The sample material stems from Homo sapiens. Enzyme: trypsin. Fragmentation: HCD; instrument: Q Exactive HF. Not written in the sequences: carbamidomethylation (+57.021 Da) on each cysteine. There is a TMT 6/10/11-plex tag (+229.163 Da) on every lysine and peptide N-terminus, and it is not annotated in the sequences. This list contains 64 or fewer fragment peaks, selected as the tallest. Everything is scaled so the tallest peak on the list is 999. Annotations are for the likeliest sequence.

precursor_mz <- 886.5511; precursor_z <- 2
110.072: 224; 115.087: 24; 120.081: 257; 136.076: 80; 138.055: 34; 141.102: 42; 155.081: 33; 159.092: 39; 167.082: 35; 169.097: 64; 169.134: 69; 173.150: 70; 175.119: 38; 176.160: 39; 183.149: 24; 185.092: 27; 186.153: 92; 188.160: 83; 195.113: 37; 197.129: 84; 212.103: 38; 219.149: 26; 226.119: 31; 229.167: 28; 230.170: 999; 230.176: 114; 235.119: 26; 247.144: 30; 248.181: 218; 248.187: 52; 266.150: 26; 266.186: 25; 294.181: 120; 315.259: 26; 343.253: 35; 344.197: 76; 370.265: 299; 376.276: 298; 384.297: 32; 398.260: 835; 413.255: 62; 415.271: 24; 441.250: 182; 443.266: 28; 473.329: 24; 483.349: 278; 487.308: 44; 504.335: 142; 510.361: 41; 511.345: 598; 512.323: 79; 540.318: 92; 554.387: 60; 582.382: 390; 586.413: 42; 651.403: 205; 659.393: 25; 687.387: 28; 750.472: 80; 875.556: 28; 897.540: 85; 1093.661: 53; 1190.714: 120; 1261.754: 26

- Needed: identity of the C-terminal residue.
  It is lysine (K).

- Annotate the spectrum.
  376.276: y(1); 504.335: y(2); 651.403: y(3); 750.472: y(4); 897.540: y(5); 1093.661: y(7); 1190.714: y(8); 1261.754: y(9); 398.260: b(2); 511.345: b(3); 582.382: b(4); 875.556: b(7); 487.308: y(2)-NH3; 370.265: a(2); 483.349: a(3); 554.387: a(4); 141.102: internal-AP-CO; 169.097: internal-AP; 169.134: internal-PV-CO; 195.113: internal-PP; 197.129: internal-PV; 219.149: internal-VF-CO; 247.144: internal-VF; 266.150: internal-APP; 294.181: internal-PPV; 344.197: internal-PVF; 441.250: internal-PPVF; 443.266: internal-PVFV; 540.318: internal-PPVFV; 687.387: internal-PPVFVF; 120.081: imm(F); 230.170: tag ion

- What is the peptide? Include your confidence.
  1. PAIAPPVFVFQK	very high

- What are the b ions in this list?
  b2, b3, b4 and b7.

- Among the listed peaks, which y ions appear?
  y1, y2, y3, y4, y5, y7, y8 and y9.

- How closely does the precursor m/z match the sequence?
  Since the calculated m/z is 886.5474, the error works out to +4.2 ppm.